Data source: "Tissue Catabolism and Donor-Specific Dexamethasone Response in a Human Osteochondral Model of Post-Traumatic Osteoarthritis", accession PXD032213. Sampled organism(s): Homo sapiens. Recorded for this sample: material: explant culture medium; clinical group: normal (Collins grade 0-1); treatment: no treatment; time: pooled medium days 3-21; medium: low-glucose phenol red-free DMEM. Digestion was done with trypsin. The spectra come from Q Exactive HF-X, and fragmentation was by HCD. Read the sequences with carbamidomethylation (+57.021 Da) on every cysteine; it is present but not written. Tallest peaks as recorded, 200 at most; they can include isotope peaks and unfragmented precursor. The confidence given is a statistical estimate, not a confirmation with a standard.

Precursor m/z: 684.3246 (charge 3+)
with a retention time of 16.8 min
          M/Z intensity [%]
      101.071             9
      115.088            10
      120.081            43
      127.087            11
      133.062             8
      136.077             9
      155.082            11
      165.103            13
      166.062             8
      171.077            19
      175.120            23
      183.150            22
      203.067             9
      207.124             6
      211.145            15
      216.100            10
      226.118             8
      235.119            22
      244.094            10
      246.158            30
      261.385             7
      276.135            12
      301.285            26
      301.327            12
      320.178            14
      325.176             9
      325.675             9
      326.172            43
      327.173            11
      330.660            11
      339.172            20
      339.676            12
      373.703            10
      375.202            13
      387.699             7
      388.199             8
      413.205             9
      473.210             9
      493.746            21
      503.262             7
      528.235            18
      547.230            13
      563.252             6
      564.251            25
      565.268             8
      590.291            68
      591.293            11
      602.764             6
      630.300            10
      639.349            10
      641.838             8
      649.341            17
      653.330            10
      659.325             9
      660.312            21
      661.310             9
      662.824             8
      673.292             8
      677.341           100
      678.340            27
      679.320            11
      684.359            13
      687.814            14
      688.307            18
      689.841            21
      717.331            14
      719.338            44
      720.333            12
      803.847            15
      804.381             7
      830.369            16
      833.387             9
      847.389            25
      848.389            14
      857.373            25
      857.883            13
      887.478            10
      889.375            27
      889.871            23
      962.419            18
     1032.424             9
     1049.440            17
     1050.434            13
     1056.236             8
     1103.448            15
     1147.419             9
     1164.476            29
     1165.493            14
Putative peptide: PHSQNLPLDSDQESQEAR
ID confidence: 99%
Calculated mass: 2049.9352 Da | Precursor mass error: +8.2 ppm | Cleavages seen: 14 of 17 | Measured neutral mass: 2049.952 Da
Identified fragments: 101.07 imm(Q), 175.12 y1, 183.15 LP-CO internal, 203.07 DS internal, 207.12 a2, 211.15 LP internal, 216.10 SQ internal, 235.12 b2, 244.09 DQ internal, 246.16 y2, 326.17 PLD internal, 327.17 PLD internal iso1, 330.66 b6-NH3++, 339.17 b6++, 339.68 b6++ iso1, 375.20 y3, 387.70 b7++, 413.21 PLDS internal, 503.26 y4, 528.24 PLDSD internal, 547.23 b5-NH3, 564.25 b5, 590.29 y5, 591.29 y5 iso1, 649.34 a6, 659.33 b6-H2O, 660.31 b6-NH3, 661.31 b6-NH3 iso1, 677.34 b6, 678.34 b6 iso1, 687.81 y12++, 719.34 y6, 830.37 y7-NH3, 847.39 y7, 848.39 y7 iso1, 887.48 b8, 962.42 y8, 1032.42 y9-NH3, 1049.44 y9, 1164.48 y10